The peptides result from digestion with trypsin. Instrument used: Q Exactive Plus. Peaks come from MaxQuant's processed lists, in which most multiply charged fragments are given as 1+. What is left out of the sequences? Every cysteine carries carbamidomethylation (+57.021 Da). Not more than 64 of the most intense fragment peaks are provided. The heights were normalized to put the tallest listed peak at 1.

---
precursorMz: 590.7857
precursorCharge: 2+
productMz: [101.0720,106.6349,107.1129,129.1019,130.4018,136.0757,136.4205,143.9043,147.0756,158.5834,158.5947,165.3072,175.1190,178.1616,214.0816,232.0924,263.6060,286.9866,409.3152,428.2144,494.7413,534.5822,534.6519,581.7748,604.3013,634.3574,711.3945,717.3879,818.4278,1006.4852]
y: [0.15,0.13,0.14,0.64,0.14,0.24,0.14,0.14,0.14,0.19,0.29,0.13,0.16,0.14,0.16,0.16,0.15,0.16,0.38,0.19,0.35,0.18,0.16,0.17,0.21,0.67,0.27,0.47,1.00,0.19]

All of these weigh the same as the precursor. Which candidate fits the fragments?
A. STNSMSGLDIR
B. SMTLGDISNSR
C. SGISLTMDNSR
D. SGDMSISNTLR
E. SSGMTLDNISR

The peptide is SSGMTLDNISR (E).

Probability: 99%
Fragment ions: a2 (147.0756); y1 (175.1190); b3-H2O (214.0816); b3 (232.0924); y9-H2O²⁺ (494.7413); parent-H2O²⁺ (581.7748); y5 (604.3013); y6 (717.3879); y7 (818.4278); y9 (1006.4852)